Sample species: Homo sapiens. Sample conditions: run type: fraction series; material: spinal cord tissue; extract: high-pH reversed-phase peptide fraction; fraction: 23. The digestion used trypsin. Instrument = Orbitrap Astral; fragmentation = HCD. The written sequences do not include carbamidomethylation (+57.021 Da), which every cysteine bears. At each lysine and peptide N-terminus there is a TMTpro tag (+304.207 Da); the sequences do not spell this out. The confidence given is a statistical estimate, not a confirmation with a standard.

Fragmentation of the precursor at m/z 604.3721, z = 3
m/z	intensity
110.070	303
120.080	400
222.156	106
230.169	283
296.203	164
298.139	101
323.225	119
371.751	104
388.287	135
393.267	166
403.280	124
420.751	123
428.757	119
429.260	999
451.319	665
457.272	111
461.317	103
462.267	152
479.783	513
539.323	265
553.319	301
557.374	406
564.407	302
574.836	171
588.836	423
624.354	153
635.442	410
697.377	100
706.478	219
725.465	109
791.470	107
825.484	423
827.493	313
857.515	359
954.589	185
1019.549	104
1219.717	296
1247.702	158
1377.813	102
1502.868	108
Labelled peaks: 451.32 [y1], 564.41 [y2], 635.44 [y3], 706.48 [y4], 954.59 [y6], 461.32 [b1], 371.75 [b4++], 857.52 [b5], 429.26 [b5++], 479.78 [b6++], 553.32 [b7++], 588.84 [b8++], 1247.70 [b9], 624.35 [b9++], 557.37 [b2-NH3], 725.47 [b4-NH3], 420.75 [b5-NH3++], 1219.72 [a9], 120.08 [Imm-F]
Best hit: RIPADTFAALK
Probability: 0.99
Modified residues: only the fixed ones
Molecular formula: C71[13C]14H141N17[15N]4O21
Intensity explained: 64%
Protein: Ras GTPase-activating-like protein IQGAP1 (IQGAP1, P46940)
Organism: Homo sapiens
Order not shown by the fragments: I2-A4